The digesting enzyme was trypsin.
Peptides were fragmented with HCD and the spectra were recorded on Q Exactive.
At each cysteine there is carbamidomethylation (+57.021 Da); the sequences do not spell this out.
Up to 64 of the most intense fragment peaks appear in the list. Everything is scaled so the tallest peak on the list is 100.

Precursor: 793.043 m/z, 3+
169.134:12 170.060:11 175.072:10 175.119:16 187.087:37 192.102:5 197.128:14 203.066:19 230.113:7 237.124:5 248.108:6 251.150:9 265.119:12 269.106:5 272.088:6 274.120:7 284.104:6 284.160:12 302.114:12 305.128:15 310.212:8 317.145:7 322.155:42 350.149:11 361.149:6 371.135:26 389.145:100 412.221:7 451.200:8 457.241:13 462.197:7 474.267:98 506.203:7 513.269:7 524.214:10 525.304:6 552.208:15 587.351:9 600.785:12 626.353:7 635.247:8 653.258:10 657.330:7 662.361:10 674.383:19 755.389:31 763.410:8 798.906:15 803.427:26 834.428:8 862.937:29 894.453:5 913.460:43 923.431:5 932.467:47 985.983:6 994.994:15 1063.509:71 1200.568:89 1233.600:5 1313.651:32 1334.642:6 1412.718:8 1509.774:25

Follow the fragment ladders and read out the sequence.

The precursor m/z of 793.043 at charge 3+ translates to a neutral mass of 2376.107 Da.

Take water plus a proton (19.018) as the start and read the y series from the C-terminus:
y1 175.119: +156.101 = R
y 474.267: +299.148 = a gap consistent with L/I + W
y 587.351: +113.084 = L/I
y 674.383: +87.032 = S
y 803.427: +129.044 = E
y 932.467: +129.040 = E
y 1063.509: +131.042 = M
y 1200.568: +137.059 = H
y 1313.651: +113.083 = L/I
y 1412.718: +99.067 = V
y 1509.774: +97.056 = P
Delta mass, final y ion to intact peptide (MH+): 867.34 = residues left unassigned

We read the b series from the N-terminus, starting from a proton (1.007):
b2 203.066: +202.059 = a gap consistent with A + M, or D + S
b3 389.145: +186.079 = W
b4 552.208: +163.063 = Y
b5 653.258: +101.050 = T

b 653.258 plus y 1509.774 differs from the neutral mass plus two protons by 215.09 = a gap consistent with N + T, or Q + S

From these steps alone: [gap 202.059]WYT[gap 215.09]PVLHMEESL[gap 299.148]R. Leu and Ile weigh the same, so both are written L.

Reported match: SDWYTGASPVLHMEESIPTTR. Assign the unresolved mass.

SD weighs 202.059, for the gap of 202.059.
GAS weighs 215.091, for the gap of 215.09.
PTT weighs 299.148, for the gap of 299.148.
Whole peptide: calculated 2376.106 Da, measured 2376.107.

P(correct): 99%
Matched peaks: 389.145 (b3); 474.267 (y4); 1200.568 (y10); 1063.509 (y9); 932.467 (y8); 913.460 (y17++); 322.155 (internal WY-CO); 1313.651 (y11); 755.389 (y13++); 862.937 (y16++); 803.427 (y7); 371.135 (b3-H2O); 1509.774 (y13); 674.383 (y6); 203.066 (b2); 175.119 (y1); 994.994 (y18++); 798.906 (y14++); 552.208 (b4); 197.128 (internal PV); 457.241 (y4-NH3); 600.785 (y10++); 265.119 (internal YT); 284.160 (internal SPV); 169.134 (internal PV-CO); 302.114 (internal DW); 350.149 (internal WY); 175.072 (a2); 524.214 (a4); 653.258 (b5); 587.351 (y5); 251.150 (internal LH); 451.200 (internal WYT); 1412.718 (y12); 310.212 (internal PVL); 635.247 (b5-H2O); 834.428 (y15++); 274.120 (internal DW-CO); 317.145 (internal TGAS); 657.330 (y11++); 230.113 (internal TGA); 985.983 (y18-H2O++); 361.149 (a3); 237.124 (internal YT-CO); 269.106 (internal HM)